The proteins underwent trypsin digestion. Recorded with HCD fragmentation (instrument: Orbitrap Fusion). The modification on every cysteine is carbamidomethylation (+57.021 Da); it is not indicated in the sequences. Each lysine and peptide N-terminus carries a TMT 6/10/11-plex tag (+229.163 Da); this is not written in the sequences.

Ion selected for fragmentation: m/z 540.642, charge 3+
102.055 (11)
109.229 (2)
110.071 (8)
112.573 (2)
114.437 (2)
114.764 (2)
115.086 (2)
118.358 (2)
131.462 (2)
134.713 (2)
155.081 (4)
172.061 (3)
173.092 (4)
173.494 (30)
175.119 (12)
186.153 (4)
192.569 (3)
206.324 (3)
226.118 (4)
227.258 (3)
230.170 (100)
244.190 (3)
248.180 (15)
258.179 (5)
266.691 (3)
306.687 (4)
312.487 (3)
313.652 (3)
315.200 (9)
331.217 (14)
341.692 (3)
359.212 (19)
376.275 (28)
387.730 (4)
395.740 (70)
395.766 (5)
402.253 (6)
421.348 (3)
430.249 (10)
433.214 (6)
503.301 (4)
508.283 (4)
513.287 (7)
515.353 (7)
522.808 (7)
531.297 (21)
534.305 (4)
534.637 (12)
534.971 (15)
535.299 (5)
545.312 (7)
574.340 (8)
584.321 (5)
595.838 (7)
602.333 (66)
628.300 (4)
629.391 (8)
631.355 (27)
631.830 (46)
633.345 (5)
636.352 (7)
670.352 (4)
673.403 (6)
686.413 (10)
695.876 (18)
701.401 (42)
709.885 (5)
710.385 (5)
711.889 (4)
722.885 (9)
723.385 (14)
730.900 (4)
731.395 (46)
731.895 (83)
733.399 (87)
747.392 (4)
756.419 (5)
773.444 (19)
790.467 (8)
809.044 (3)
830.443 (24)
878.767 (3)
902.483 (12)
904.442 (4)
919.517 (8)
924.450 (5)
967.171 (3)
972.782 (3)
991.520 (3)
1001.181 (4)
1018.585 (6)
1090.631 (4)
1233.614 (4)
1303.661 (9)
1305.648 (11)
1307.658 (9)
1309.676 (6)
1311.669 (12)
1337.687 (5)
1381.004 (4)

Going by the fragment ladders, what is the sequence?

Neutral precursor mass: 1618.904 Da, from m/z 540.642 at charge 3+.

With water plus a proton (19.018) as the starting point, the y ladder from the C-terminus reads:
y1 376.275: +357.257 = K(+229.16)
y? 790.467: +414.192 = unidentified residues
y? 919.517: +129.050 = E
y? 1018.585: +99.068 = V
How far from the last y ion to MH+? 601.33 = a gap consistent with W + W, after taking off the terminal +229.16

b ions read from the N-terminal end; the starting point is a proton (1.007):
b1 359.212: +358.205 = E with the terminal +229.16
b2 430.249: +71.037 = A
b3 531.297: +101.048 = T
b4 602.333: +71.036 = A
b5 701.401: +99.068 = V
b6 830.443: +129.042 = E

The steps fix EATAVE<414.192>K, where a mass stands for residues that they leave open.

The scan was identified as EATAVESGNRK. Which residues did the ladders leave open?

SGNR accounts for the 414.192 gap (calc. 414.198).
The peptide's calculated mass is 1618.904 Da.

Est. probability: 0.99
Peak assignments:
mz,ion
102.055,imm E
230.170,intact tag
258.179,y2-NH3++
266.691,y2++
315.200,y3-NH3++
331.217,a1+
359.212,b1+
376.275,y1+
395.740,y5++
402.253,a2+
430.249,b2+
503.301,a3+
513.287,b3-H2O+
515.353,y2-NH3+
531.297,b3+
534.637,precursor-H2O+++
534.971,precursor-H2O+++ iso1
545.312,y8++
574.340,a4+
584.321,b4-H2O+
595.838,y9++
602.333,b4+
629.391,y3-NH3+
631.355,y10++
673.403,a5+
686.413,y4-NH3+
701.401,b5+
773.444,y5-NH3+
790.467,y5+
830.443,b6+
902.483,y6-NH3+
919.517,y6+
1018.585,y7+